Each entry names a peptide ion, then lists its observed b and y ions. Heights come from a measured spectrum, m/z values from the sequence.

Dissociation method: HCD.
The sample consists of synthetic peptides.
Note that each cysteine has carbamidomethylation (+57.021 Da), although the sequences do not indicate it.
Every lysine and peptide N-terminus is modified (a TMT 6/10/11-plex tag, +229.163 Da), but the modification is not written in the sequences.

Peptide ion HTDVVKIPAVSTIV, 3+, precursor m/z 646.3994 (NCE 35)
	(118.086) 3 "y1"
	(231.170) 10 "y2"
	(292.156) 6 "b3++"
	(341.690) 7 "b4++"
	(367.229) 6 "b1"
	(391.224) 3 "b5++"
	(468.277) 2 "b2"
	(569.853) 50 "b6++"
	(583.304) 11 "b3"
	(626.395) 100 "b7++"
	(674.921) 2 "b8++"
	(682.372) 6 "b4"
	(686.408) 2 "y7"
	(710.440) 33 "b9++"
	(759.974) 22 "b10++"
	(781.441) 3 "b5"
	(803.490) 13 "b11++"
	(854.014) 9 "b12++"
	(1251.782) 2 "b7"

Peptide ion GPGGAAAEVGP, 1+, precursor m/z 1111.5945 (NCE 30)
	(173.092) 1 "y2"
	(272.160) 1 "y3"
	(287.192) 8 "b1"
	(384.244) 2 "b2"
	(441.266) 5 "b3"
	(498.287) 10 "b4"
	(569.324) 25 "b5"
	(640.362) 34 "b6"
	(711.399) 35 "b7"
	(825.410) 9 "y10"
	(840.441) 100 "b8"
	(939.510) 70 "b9"
	(996.531) 34 "b10"

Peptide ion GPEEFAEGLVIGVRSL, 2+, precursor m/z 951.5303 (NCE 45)
	(132.102) 5 "y1"
	(219.134) 9 "y2"
	(287.192) 68 "b1"
	(375.235) 14 "y3"
	(384.244) 7 "b2"
	(474.303) 6 "y4"
	(513.287) 57 "b3"
	(531.325) 24 "y5"
	(642.330) 100 "b4"
	(644.409) 10 "y6"
	(743.477) 11 "y7"
	(789.398) 58 "b5"
	(860.435) 38 "b6"
	(913.583) 36 "y9"
	(989.478) 34 "b7"
	(1042.625) 5 "y10"
	(1046.499) 85 "b8"
	(1113.663) 5 "y11"
	(1159.583) 28 "b9"
	(1258.652) 10 "b10"
	(1260.731) 9 "y12"
	(1389.774) 7 "y13"
	(1615.869) 5 "y15"

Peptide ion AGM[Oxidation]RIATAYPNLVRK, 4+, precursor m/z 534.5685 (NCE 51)
	(266.692) 3 "y2++"
	(301.207) 35 "b1"
	(316.226) 6 "y3++"
	(331.186) 4 "b4++"
	(358.229) 75 "b2"
	(372.768) 7 "y4++"
	(376.276) 100 "y1"
	(429.790) 3 "y5++"
	(473.771) 4 "b7++"
	(478.316) 50 "y6++"
	(505.264) 4 "b3"
	(509.289) 13 "b8++"
	(532.377) 3 "y2"
	(544.337) 7 "y12+++"
	(559.848) 23 "y7++"
	(590.821) 6 "b9++"
	(595.366) 30 "y8++"
	(631.445) 2 "y3"
	(645.890) 16 "y9++"
	(681.409) 22 "y10++"
	(737.951) 8 "y11++"
	(858.572) 3 "y5"
	(880.496) 7 "b14++"
	(955.625) 21 "y6"
	(1189.725) 3 "y8"
	(1290.773) 2 "y9"

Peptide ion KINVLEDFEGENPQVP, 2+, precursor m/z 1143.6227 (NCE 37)
	(116.071) 9 "y1"
	(215.139) 9 "y2"
	(440.250) 5 "y4"
	(587.428) 45 "b1"
	(700.512) 22 "b2"
	(709.426) 51 "b8++"
	(773.948) 82 "b9++"
	(802.458) 65 "b10++"
	(814.555) 38 "b3"
	(866.980) 100 "b11++"
	(913.624) 40 "b4"
	(924.001) 85 "b12++"
	(972.528) 16 "b13++"
	(1026.708) 27 "b5"
	(1155.750) 27 "b6"
	(1270.777) 60 "b7"
	(1417.846) 7 "b8"
	(1546.888) 15 "b9"
	(1603.910) 7 "b10"
	(1732.952) 7 "b11"
	(1846.995) 5 "b12"